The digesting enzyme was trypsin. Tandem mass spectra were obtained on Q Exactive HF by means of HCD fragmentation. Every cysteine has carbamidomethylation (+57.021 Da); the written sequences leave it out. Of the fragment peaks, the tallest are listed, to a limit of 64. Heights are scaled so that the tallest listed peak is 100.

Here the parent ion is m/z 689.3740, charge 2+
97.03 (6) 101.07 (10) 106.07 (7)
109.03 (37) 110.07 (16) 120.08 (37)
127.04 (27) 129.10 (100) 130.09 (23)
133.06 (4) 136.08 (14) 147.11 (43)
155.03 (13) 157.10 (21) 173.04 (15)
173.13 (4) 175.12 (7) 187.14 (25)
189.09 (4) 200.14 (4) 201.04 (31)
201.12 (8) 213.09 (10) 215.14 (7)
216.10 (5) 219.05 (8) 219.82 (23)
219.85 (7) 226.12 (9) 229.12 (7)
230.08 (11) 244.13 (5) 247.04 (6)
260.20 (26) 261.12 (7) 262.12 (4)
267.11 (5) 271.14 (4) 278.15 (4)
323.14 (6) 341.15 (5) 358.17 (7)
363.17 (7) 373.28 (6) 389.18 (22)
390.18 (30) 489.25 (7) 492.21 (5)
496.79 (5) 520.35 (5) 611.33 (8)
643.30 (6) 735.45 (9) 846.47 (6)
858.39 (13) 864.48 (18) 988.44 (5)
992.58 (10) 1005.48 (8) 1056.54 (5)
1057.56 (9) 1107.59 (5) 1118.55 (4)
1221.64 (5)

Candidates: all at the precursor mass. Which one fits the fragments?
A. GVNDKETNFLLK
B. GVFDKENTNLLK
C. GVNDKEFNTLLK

A; GVNDKETNFLLK. Count the b and y ions that match: 17 for A, 8 for B and 15 for C.

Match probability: 99%
Annotated peaks: 120.08 -> immonium F; 129.10 -> a2; 130.09 -> y1-NH3; 147.11 -> y1; 157.10 -> b2; 216.10 -> internal-TN; 230.08 -> internal-ND; 244.13 -> internal-DK; 260.20 -> y2; 271.14 -> b3; 358.17 -> internal-NDK; 363.17 -> internal-TNF; 373.28 -> y3; 492.21 -> internal-ETNF; 496.79 -> y8²⁺; 520.35 -> y4; 611.33 -> y10²⁺; 643.30 -> b6; 735.45 -> y6; 846.47 -> y7-H2O; 858.39 -> b8; 864.48 -> y7; 988.44 -> b9-NH3; 992.58 -> y8; 1005.48 -> b9; 1107.59 -> y9; 1118.55 -> b10; 1221.64 -> y10